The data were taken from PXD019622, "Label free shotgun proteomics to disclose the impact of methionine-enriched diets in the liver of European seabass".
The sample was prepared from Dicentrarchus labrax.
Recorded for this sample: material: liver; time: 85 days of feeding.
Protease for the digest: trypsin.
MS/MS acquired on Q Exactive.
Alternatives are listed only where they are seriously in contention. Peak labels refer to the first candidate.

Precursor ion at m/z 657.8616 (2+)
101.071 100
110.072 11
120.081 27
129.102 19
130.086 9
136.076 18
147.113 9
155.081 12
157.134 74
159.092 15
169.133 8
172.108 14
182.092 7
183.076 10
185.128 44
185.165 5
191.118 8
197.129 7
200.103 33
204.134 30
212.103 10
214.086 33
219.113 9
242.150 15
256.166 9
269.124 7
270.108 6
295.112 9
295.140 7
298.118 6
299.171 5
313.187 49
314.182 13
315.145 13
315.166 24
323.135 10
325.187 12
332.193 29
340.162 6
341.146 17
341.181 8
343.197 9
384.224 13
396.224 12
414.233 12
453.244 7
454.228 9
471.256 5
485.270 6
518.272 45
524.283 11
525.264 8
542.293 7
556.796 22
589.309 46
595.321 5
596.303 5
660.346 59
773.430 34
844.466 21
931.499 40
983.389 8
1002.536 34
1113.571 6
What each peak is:
| m/z | ion |
|---|---|
| 101.071 | Imm-Q |
| 129.102 | y1-H2O |
| 130.086 | y1-NH3 |
| 147.113 | y1 |
| 157.134 | a2 |
| 159.092 | Imm-W |
| 172.108 | internal-QA-CO |
| 185.128 | b2 |
| 200.103 | internal-QA |
| 204.134 | y2 |
| 242.150 | internal-LQ |
| 256.166 | internal-ALA |
| 313.187 | b3 |
| 314.182 | y3-H2O |
| 315.145 | internal-WQ |
| 315.166 | y3-NH3 |
| 332.193 | y3 |
| 343.197 | internal-ASAL |
| 384.224 | b4 |
| 453.244 | b5-H2O |
| 454.228 | b5-NH3 |
| 471.256 | b5 |
| 518.272 | y4 |
| 524.283 | b6-H2O |
| 525.264 | b6-NH3 |
| 542.293 | b6 |
| 556.796 | y11-H2O++ |
| 589.309 | y5 |
| 660.346 | y6 |
| 773.430 | y7 |
| 844.466 | y8 |
| 931.499 | y9 |
| 1002.536 | y10 |
| 1113.571 | y11-NH3 |
First choice: ALQASALAAWQGK, probable
Mods: none | Mass error: -0.4 ppm | Matched intensity: 74% | Measured neutral mass: 1313.709 Da | Order taken from the database: A1-L2